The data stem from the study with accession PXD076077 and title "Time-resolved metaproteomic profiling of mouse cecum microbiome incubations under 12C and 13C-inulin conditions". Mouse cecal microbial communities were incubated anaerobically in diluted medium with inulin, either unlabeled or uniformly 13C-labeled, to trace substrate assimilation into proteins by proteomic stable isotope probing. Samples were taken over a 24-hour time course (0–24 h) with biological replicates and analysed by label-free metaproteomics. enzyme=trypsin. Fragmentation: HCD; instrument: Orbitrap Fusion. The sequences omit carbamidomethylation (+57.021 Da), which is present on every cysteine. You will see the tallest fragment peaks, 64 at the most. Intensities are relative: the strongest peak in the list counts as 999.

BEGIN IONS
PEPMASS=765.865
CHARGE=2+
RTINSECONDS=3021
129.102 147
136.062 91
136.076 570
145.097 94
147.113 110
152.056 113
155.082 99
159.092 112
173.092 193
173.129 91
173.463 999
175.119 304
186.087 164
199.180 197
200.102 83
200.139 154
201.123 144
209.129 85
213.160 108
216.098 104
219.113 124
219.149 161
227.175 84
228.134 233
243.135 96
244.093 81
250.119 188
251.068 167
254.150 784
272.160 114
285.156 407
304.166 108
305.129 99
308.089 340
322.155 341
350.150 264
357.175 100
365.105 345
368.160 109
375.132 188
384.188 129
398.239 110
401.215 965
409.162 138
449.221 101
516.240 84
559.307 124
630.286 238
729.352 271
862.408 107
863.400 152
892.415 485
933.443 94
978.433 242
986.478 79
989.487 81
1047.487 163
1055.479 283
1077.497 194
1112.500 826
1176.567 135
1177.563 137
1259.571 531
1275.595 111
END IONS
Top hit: ATVFGYYVNDPER, 0.99
Theoretical neutral mass: 1529.7151 Da
Share of listed intensity explained: 46%
Bonds covered: 10 of 12
Neutral mass: 1529.715 Da
Peaks accounted for:
175.119	y1
401.215	y3
516.240	y4
630.286	y5
729.352	y6
892.415	y7
1055.479	y8
1112.500	y9
1259.571	y10
173.092	b2
272.160	b3
384.188	y3-NH3
155.082	b2-H2O
254.150	b3-H2O
145.097	a2
173.129	int(TV-CO)
201.123	int(TV)
304.166	int(VFG)
368.160	int(FGY)
136.076	Imm-Y